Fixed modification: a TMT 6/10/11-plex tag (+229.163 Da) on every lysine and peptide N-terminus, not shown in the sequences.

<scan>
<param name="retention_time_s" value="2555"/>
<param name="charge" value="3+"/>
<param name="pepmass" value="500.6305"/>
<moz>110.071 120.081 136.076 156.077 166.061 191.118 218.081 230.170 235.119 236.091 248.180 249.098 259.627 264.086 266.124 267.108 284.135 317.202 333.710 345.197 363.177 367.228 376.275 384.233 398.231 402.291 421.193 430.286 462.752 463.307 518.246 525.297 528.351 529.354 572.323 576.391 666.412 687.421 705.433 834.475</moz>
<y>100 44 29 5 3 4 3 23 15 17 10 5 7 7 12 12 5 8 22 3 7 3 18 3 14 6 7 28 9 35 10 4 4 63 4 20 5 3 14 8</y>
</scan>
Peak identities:
376.275,y1 +K
463.307,y2 +S
576.391,y3 +I
705.433,y4 +E
834.475,y5 +E
317.202,b1 +S
430.286,b2 +I
529.354,b3 +V
666.412,b4 +H
333.710,b4^2+
398.231,b5^2+ +E
462.752,b6^2+ +E
687.421,y4-18
402.291,a2
249.098,internal HE-18
267.108,internal HE
110.071,imm(H)
230.170,whole tag
Call: SIVHEEISK
ID confidence: 0.99
Chemical formula: C61[13C]8H116N14[15N]2O20 | Calculated mass: 1498.8761 Da | Mass error: -4.3 ppm | Intensity explained: 66% | Bond coverage: 8 of 8 | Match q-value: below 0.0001 | Source protein: Titin (TTN, A0A5F5PKC5) | Species: Equus caballus | Order not shown by the fragments: none

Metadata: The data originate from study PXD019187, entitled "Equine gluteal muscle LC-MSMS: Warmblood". Sample: Equus caballus. Conditions of this sample: strain: Warmblood; material: gluteus medius muscle; mixed groups: myofibrillar myopathy and control horses in one TMT10 set; extract: RIPA buffer protein extract, tryptic peptides. Proteins were proteolysed with trypsin. The data come from Q Exactive HF.